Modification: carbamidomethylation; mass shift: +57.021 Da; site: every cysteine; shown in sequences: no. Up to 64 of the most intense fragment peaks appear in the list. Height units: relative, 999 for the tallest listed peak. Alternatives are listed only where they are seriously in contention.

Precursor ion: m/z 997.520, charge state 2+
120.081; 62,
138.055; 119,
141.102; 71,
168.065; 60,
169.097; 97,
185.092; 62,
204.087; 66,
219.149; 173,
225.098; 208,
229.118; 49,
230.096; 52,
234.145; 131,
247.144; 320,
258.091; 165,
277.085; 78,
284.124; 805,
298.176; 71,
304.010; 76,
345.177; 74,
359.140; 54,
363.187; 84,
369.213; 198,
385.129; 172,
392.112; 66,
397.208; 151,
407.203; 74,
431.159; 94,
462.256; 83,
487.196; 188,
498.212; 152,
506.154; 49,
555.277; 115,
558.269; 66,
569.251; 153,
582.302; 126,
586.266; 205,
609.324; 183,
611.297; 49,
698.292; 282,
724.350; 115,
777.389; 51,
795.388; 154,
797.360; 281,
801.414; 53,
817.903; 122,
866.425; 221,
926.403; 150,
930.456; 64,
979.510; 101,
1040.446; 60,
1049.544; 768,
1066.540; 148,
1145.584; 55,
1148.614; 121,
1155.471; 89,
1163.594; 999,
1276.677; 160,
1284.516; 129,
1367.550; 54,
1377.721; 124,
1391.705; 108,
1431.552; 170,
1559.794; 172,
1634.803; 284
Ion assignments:
y4: 611.297
y8: 1049.544
y9 +V: 1148.614
y10 +Q: 1276.677
y11 +T: 1377.721
y13 +PC: 1634.803
y13^2+: 817.903
b2 +VF: 247.144
a2: 219.149
internal-PCT: 359.140
internal-PCTQ: 487.196
internal-PCTQV: 586.266
imm(F): 120.081
Best candidate: VFIPCTQVPLEVYLCR (90%)
Elemental formula: C91H144N22O24S2 | Calculated monoisotopic mass: 1993.0165 Da | Matched intensity: 26% | Cleavages seen: 7 of 15 | Organism: Homo sapiens | Order not fixed by the main ion series: V1-F2, P4-C5, P9-V12, Y13-R16

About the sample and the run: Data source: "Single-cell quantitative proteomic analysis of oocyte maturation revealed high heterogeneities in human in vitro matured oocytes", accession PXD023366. Species of origin: Homo sapiens. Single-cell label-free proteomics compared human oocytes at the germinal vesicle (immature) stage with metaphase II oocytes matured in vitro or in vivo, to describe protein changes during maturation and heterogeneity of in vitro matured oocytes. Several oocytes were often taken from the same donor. Sample details: material: oocyte (single cell); time: metaphase II; treatment: in vivo maturation. The digestion used trypsin. Setup: Q Exactive HF, HCD.